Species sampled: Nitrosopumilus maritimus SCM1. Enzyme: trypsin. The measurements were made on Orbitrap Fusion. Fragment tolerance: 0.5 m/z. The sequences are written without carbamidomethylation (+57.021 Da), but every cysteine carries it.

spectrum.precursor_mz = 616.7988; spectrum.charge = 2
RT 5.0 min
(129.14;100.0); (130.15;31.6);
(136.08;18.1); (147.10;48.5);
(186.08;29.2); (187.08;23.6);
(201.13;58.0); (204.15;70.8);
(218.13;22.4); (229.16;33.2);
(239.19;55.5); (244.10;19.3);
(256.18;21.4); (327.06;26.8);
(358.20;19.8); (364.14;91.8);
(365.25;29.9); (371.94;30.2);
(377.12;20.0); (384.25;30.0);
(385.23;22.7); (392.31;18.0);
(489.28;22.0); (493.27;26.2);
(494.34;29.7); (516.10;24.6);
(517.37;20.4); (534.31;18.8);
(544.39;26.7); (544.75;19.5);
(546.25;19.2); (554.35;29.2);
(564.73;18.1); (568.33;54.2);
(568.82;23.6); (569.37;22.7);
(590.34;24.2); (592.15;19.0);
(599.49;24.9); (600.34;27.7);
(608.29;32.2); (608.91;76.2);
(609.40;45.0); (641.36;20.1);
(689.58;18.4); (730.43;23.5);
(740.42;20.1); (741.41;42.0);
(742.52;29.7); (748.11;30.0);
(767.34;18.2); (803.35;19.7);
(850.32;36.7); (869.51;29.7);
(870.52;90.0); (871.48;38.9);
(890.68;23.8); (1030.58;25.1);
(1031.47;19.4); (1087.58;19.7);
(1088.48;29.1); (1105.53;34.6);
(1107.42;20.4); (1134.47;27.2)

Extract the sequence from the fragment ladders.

The precursor's neutral mass is 1231.583 Da, given m/z 616.7988 and charge 2+.

y series | from C-terminus | start H2O + H+ (19.018):
y1 147.10: +128.08 = K/Q
y2 204.15: +57.05 = G
y3 364.14: +159.99 = C(+57.02)
y4 493.27: +129.13 = E
y5 592.15: +98.88 = V
Difference between MH+ and the last y ion: 640.44 = residues not identified by this step

The b-ion series, read from the N-terminus, with a start of 1.007 (one proton):
b2 256.18: +255.17 = possibly R + V
b3 384.25: +128.07 = K/Q
b5 641.36: +257.11 = possibly A + W, or C(+57.02) + P, or E + K/Q, or R + T
b6 740.42: +99.06 = V
b7 869.51: +129.09 = E
Going from the last b ion to the whole peptide (MH+ minus water): 345.07 = residues not identified by this step

Partial sequence: <gap 255.17>(K/Q)<gap 257.11>VECG(K/Q).

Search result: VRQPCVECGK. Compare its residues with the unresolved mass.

VR weighs 255.170, for the gap of 255.17.
PC[Carbamidomethyl] weighs 257.083, for the gap of 257.11.
The whole peptide comes to 1231.580 Da, against 1231.583 measured.

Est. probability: 99%
Identified fragments: y1-18 (129.14) | y1 (147.10) | y2-18 (186.08) | y2 (204.15) | b2-17 (239.19) | b2 (256.18) | y3 (364.14) | y3 13C (365.25) | b3 (384.25) | y8^2 (489.28) | y4 (493.27) | y5 (592.15) | b5 (641.36) | b6 (740.42) | b7 (869.51)